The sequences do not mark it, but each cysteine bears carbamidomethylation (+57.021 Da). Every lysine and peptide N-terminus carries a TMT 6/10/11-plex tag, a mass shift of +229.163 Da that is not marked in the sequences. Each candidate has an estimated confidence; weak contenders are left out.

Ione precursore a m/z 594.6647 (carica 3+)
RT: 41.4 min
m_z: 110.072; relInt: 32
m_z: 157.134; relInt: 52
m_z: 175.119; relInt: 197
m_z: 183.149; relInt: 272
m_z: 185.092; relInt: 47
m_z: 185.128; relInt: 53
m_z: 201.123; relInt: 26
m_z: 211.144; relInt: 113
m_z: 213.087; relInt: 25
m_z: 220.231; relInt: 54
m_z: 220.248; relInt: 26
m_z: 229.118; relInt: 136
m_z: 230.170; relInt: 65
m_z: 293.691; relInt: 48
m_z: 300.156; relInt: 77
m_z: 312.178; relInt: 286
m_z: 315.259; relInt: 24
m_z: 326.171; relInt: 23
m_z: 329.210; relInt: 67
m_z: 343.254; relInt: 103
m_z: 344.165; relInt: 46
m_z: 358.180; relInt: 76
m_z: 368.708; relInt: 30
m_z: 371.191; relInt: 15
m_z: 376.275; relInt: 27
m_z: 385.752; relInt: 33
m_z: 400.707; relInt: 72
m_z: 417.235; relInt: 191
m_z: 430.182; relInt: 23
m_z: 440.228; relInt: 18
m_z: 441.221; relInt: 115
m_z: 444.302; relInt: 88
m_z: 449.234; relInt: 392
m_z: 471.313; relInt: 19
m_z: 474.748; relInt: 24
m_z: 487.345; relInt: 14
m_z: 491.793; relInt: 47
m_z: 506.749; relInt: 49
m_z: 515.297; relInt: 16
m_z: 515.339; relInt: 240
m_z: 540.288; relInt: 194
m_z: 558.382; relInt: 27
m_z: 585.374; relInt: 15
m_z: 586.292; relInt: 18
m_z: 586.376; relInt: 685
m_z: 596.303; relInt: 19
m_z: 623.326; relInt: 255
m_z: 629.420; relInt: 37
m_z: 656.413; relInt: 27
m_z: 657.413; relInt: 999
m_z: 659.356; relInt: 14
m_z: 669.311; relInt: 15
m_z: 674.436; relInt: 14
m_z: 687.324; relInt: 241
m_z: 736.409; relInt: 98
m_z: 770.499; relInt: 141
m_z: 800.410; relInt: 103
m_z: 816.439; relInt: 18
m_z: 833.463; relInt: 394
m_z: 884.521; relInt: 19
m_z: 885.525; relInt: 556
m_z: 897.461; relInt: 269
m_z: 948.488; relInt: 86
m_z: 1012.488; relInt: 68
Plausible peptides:
1. LTAAALDPLM(ox)VEHR | 0.99
Formula: C75[13C]4H133N20[15N]O23S | Monoisotopic mass: 1780.9708 Da | Precursor error: +0.8 ppm | Bond coverage: 13 of 13 | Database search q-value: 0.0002 | Neutral mass: 1780.972 Da
Matched peaks:
- y1, 175.12
- y2, 312.18
- y3, 441.22
- y4, 540.29
- y5, 687.32
- y5²⁺, 344.17
- y6, 800.41
- y6²⁺, 400.71
- y7, 897.46
- y7²⁺, 449.23
- y8, 1012.49
- y8²⁺, 506.75
- b1, 343.25
- b2, 444.30
- b3, 515.34
- b4, 586.38
- b5, 657.41
- b6, 770.50
- b7, 885.53
- y5-CH4SO, 623.33
- y5-H2O, 669.31
- y6-CH4SO, 736.41
- y6-CH4SO²⁺, 368.71
- y7-CH4SO, 833.46
- y7-CH4SO²⁺, 417.24
- y7-H2O²⁺, 440.23
- y8-CH4SO, 948.49
- y8-CH4SO²⁺, 474.75
- a1, 315.26
- a3, 487.35
- a4, 558.38
- a5, 629.42
- AL-CO internal, 157.13
- PL-CO internal, 183.15
- DP-CO internal, 185.09
- AL internal, 185.13
- LD-CO internal, 201.12
- PL internal, 211.14
- DP internal, 213.09
- LD internal, 229.12
- ALD internal, 300.16
- LDP internal, 326.17
- PLM(ox) internal, 358.18
- AALD internal, 371.19
- PLM(ox)VE internal, 586.29
- imm(H), 110.07
- intact tag, 230.17

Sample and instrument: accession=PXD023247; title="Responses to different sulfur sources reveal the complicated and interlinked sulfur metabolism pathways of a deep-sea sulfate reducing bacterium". Taxonomy: Oceanidesulfovibrio marinus. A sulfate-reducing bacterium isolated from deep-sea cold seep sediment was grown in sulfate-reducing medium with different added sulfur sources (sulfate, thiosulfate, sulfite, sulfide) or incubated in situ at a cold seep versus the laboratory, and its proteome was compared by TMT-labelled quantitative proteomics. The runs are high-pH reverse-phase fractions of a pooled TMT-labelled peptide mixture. Conditions of this sample: run type: fraction series; strain: CS1; material: cells. The proteins were cleaved with trypsin. Instrument: Q Exactive Plus; fragmentation: HCD.